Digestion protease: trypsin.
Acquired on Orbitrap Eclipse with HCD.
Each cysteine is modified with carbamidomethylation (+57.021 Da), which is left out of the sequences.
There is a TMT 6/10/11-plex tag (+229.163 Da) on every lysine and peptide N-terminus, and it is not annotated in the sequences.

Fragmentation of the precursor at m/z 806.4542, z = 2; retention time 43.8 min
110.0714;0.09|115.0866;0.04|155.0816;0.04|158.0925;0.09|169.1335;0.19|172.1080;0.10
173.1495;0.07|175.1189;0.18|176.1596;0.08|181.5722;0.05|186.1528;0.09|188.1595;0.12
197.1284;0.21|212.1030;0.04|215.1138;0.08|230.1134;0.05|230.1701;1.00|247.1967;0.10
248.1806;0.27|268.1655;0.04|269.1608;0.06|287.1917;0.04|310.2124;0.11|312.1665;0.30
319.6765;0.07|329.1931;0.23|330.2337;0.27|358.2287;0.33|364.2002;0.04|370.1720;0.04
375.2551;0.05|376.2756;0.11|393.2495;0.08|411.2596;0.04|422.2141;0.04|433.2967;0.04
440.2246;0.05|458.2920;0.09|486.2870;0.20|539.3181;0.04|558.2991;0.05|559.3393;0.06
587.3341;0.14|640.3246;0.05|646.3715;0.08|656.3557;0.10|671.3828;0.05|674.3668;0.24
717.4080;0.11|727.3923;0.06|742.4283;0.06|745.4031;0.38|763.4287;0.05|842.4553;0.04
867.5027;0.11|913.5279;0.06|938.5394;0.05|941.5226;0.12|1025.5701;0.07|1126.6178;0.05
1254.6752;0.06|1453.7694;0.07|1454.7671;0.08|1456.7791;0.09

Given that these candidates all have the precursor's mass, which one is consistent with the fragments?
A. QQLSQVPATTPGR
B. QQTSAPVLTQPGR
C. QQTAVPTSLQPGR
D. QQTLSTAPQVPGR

Choice B (QQTSAPVLTQPGR).

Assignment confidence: 0.99
Peak assignments: 155.08 int(PG) | 158.09 y1-NH3 | 169.13 int(PV-CO) | 175.12 y1 | 197.13 int(PV) | 212.10 int(QT-H2O) | 215.11 y2-NH3 | 230.11 int(QT) | 230.17 tag ion | 268.17 int(APV) | 310.21 int(PVL) | 312.17 y3-NH3 | 329.19 y3 | 330.23 a1 | 358.23 b1 | 411.26 int(PVLT) | 440.22 y4-NH3 | 458.29 a2 | 486.29 b2 | 539.32 int(PVLTQ) | 558.30 y5 | 559.34 a3 | 587.33 b3 | 646.37 a4 | 656.36 b4-H2O | 671.38 y6 | 674.37 b4 | 717.41 a5 | 727.39 b5-H2O | 745.40 b5 | 842.46 b6 | 867.50 y8 | 913.53 a7 | 938.54 y9 | 941.52 b7 | 1025.57 y10 | 1126.62 y11 | 1254.68 y12